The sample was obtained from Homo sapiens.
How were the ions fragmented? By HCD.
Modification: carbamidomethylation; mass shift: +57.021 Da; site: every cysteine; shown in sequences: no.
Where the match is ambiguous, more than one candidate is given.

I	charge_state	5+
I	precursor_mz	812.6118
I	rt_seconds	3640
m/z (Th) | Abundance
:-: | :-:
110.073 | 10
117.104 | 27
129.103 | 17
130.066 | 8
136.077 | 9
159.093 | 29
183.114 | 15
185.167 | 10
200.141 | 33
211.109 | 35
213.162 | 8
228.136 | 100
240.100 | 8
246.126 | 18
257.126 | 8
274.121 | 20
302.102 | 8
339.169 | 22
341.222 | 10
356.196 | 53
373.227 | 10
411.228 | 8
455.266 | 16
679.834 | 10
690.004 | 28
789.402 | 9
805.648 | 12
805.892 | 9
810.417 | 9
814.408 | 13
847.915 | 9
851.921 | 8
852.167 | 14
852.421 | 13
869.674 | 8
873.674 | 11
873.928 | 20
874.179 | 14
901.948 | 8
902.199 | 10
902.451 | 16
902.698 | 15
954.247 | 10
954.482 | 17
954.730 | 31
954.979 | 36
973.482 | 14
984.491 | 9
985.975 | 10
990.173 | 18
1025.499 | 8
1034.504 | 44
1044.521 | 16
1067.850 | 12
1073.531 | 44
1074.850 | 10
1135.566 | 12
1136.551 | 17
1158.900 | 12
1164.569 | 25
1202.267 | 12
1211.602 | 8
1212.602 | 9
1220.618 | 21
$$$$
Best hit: VQQVLSWSYGEDVKPFKPPLSDAEFHTYLNHEGQL
Match confidence: good
Other possibilities: none
Modified residues: none
Molecular formula: C187H272N46O56
Theoretical neutral mass: 4057.9850 Da
Cleavages seen: 15 of 34
From protein: TBC1 domain family member 25 (TBC1D25, Q3MII6)
Location: 180-214
Interpreted peaks: 110.07 imm. H; 136.08 imm. Y; 159.09 imm. W; 185.17 internal VL-CO; 200.14 a2; 211.11 b2-NH3; 213.16 internal VL; 228.14 b2; 246.13 internal SW-CO; 257.13 internal QQ; 274.12 internal SW; 302.10 internal GED; 339.17 b3-NH3; 341.22 internal QVL; 356.20 b3; 373.23 internal KPF; 455.27 b4; 679.83 y11++; 690.00 y18+++; 810.42 y7; 973.48 y8; 985.98 y17++; 990.17 y26+++; 1025.50 y18-H2O++; 1034.50 y18++; 1044.52 y27+++; 1073.53 y28+++; 1135.57 y29+++; 1164.57 y30+++; 1202.27 y31+++; 1211.60 y10; 1212.60 y10 isotope; 1220.62 y21++